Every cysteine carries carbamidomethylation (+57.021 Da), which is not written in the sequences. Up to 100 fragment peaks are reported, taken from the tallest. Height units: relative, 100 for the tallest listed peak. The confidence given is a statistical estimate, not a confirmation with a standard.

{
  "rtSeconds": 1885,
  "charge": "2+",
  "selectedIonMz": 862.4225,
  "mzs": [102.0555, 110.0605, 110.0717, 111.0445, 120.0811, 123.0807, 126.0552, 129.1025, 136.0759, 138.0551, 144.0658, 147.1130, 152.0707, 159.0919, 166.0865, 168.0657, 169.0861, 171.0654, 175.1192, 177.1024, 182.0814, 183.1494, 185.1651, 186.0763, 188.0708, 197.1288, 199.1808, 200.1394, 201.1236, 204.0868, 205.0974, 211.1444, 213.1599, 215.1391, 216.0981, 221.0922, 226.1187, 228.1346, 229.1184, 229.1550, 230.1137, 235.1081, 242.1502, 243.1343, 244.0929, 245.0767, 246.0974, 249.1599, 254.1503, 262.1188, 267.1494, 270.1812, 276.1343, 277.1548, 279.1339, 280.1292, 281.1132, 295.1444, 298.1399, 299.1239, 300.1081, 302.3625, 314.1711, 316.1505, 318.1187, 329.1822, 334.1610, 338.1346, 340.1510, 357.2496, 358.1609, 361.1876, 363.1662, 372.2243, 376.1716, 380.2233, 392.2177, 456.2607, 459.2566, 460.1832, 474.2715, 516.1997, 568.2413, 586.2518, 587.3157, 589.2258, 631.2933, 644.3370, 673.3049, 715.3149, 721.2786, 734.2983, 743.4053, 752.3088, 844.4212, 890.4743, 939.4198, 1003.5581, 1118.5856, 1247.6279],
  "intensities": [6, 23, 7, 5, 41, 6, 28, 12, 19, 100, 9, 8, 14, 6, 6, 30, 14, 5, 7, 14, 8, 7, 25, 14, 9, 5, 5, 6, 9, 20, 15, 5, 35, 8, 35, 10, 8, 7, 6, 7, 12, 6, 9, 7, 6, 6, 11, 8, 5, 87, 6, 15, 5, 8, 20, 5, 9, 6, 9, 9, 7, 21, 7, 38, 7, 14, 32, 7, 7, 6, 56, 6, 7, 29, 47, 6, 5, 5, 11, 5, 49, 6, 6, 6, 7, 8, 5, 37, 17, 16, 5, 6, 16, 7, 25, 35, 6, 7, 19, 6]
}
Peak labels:
  147.1130 y1
  372.2243 y3
  459.2566 y4
  587.3157 y6
  644.3370 y7
  743.4053 y8
  890.4743 y9
  1003.5581 y10
  1118.5856 y11
  1247.6279 y12
  276.1343 b3
  363.1662 b4
  721.2786 b7
  129.1025 y1-H2O
  460.1832 b5-NH3
  589.2258 b6-NH3
  102.0555 immonium E
  120.0811 immonium F
Suggested sequence: AGFSNEDIFVGGASPQK (firm, 99%)
Modifications: none; Calculated mass: 1722.8213 Da; Share of listed intensity explained: 18%; Bonds covered: 12 of 16; Measured neutral mass: 1722.830 Da; Order taken from the database: A1-F3, G12-A13, P15-Q16

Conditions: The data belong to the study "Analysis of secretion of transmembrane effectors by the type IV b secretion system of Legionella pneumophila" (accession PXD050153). The sample derives from Legionella pneumophila. Enzymatic digestion was performed using trypsin. Fragmentation: HCD; instrument: Q Exactive.